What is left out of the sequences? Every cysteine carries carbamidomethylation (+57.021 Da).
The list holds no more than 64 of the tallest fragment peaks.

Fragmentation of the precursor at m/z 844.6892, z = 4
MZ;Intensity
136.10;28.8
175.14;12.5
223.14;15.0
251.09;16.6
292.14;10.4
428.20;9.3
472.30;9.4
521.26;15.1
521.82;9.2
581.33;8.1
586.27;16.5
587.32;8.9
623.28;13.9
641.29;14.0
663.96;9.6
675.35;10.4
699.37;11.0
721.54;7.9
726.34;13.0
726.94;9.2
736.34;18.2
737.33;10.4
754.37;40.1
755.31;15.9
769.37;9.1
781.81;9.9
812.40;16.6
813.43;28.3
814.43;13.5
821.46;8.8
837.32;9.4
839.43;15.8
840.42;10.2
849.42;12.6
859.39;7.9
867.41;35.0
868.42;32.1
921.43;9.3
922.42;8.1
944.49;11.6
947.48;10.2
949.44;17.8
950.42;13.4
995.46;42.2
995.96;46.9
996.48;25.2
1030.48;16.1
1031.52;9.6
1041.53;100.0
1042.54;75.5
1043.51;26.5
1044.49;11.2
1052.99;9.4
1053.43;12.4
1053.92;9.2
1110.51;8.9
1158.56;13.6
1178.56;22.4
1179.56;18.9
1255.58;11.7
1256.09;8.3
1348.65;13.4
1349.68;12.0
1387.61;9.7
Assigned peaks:
y1 +R 175.14
y5 586.27
y6 +L 699.37
y7 +N 813.43
y8 +M 944.49
y9 +P 1041.53
y9++ 521.26
y10 +H 1178.56
y12 +GL 1348.65
y17++ 947.48
y18++ +P 995.96
y19++ +D 1053.43
y22++ +YQI 1255.58
y22+++ 837.32
b2 +HL 251.09
b6 641.29
b7 +L 754.37
b8 +L 867.41
b9 +Y 1030.48
b10 +Q 1158.56
b6-H2O 623.28
b7-H2O 736.34
b8-H2O 849.42
a2 223.14
a7 726.34
y15++ or a8 839.43
immonium Y 136.10
b7-H2O isotope 737.33
b7 isotope 755.31
y7 isotope 814.43
b9 isotope 1031.52
y9 isotope 1042.54
y10 isotope 1179.56
y12 isotope 1349.68
Proposed peptides:
1) HLDSTSLLYQIDPSKDVDGLHPMNLGQLLR, very high, 99%
Modifications: none | Calculated mass: 3374.7293 Da | Precursor mass error: -0.5 ppm | Explained intensity: 65% | Bonds covered: 17 of 29 | From protein: Bifunctional protein FolD (folD, Q10X46) | Species: Trichodesmium erythraeum | Neutral mass: 3374.728 Da | Order not shown by the fragments: H1-L2, D3-S6, S14-D18, G19-L20, G26-L29

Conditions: Source species: Trichodesmium erythraeum IMS101. Peptides were produced with trypsin as the protease. The instrument used was Orbitrap Fusion. Fragment masses are of low resolution, good to about 0.5 m/z.